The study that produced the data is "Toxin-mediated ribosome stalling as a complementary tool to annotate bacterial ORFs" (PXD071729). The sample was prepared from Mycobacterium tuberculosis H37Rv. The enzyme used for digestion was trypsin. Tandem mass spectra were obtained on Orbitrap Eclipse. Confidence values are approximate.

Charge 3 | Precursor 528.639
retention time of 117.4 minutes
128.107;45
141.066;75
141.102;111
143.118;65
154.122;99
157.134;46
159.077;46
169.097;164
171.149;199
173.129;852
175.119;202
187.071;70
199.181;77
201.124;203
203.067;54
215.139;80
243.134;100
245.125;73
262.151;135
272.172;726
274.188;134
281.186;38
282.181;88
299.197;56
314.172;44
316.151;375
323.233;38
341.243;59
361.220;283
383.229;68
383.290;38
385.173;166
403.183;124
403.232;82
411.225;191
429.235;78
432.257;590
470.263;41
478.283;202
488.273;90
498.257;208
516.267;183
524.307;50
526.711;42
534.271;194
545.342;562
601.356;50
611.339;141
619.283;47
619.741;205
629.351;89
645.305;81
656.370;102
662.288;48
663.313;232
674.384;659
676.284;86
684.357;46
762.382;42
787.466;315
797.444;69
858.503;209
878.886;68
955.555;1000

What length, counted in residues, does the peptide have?
The peptide is 15 residues long.

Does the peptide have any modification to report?
No modifications to list.

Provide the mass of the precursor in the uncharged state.
Neutral mass = 3 × (m/z − 1.00728) = 1582.895 Da.

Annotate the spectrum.
- 175.119: y1
- 262.151: y2
- 361.220: y3
- 432.257: y4
- 545.342: y5
- 674.384: y6
- 787.466: y7
- 858.503: y8
- 955.555: y9
- 478.283: y9^2+
- 201.124: b2
- 403.183: b4
- 516.267: b5
- 629.351: b6
- 797.444: b8
- 245.125: y2-NH3
- 656.370: y6-H2O
- 385.173: b4-H2O
- 498.257: b5-H2O
- 611.339: b6-H2O
- 173.129: a2
- 488.273: a5
- 601.356: a6
- 141.102: int(PA-CO)
- 169.097: int(PA)
- 203.067: int(SD)
- 215.139: int(IE-CO)
- 243.134: int(IE)
- 282.181: int(IPA)
- 314.172: int(AIE)
- 316.151: int(ISD)
- 411.225: int(PAIE)
- 429.235: int(ISDL)
- 524.307: int(PAIEL)

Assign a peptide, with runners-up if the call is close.
SISDLIPAIELAVSR (99%)